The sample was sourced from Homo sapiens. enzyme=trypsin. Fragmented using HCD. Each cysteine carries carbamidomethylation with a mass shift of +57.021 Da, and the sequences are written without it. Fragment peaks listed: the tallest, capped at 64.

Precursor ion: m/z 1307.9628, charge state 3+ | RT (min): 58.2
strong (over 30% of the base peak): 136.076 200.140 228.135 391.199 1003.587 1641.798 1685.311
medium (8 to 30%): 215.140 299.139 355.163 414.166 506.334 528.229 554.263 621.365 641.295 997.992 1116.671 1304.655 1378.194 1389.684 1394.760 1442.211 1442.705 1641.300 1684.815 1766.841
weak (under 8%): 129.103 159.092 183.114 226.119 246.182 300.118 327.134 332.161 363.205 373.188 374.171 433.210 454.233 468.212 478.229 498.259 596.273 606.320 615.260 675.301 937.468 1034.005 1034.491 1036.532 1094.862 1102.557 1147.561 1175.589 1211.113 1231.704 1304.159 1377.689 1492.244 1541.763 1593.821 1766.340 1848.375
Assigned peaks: 129.103 y1-H2O, 136.076 imm(Y), 159.092 imm(W), 200.140 a2, 215.140 internal TI, 228.135 b2, 246.182 y2, 299.139 internal YY-CO, 300.118 internal SPD, 327.134 internal YY, 363.205 a3, 373.188 b3-H2O, 374.171 b3-NH3, 391.199 b3, 414.166 internal YYS, 478.229 internal AKYD, 498.259 internal PATID, 506.334 y4, 528.229 internal PDSVE, 554.263 b4, 621.365 y5, 641.295 b5, 675.301 internal PDSVEF, 1003.587 y9, 1116.671 y10, 1175.589 y20²⁺, 1211.113 y21²⁺, 1231.704 y11, 1304.159 y22²⁺, 1304.655 y22²⁺+i, 1377.689 y23²⁺, 1378.194 y23²⁺+i, 1394.760 y12, 1442.211 y24²⁺, 1442.705 y24²⁺+i, 1641.300 y28²⁺, 1641.798 y28²⁺+i, 1684.815 y29²⁺, 1685.311 y29²⁺+i, 1766.340 y30²⁺, 1766.841 y30²⁺+i
Candidate peptides:
1) NLYYSPDSVEFWAFSFDEMAKYDLPATIDFIVK (near certain, 99%)
PTMs: none | Explained intensity: 82% | Bonds covered: 16 of 32 | From protein: Gastric triacylglycerol lipase (LIPF, P07098) | Location: 127-159 | Species: Homo sapiens | Precursor neutral mass: 3920.867 Da | Order not fixed by the main ion series: N1-L2, P6-V9, F14-K21, P25-I28, F30-I31, V32-K33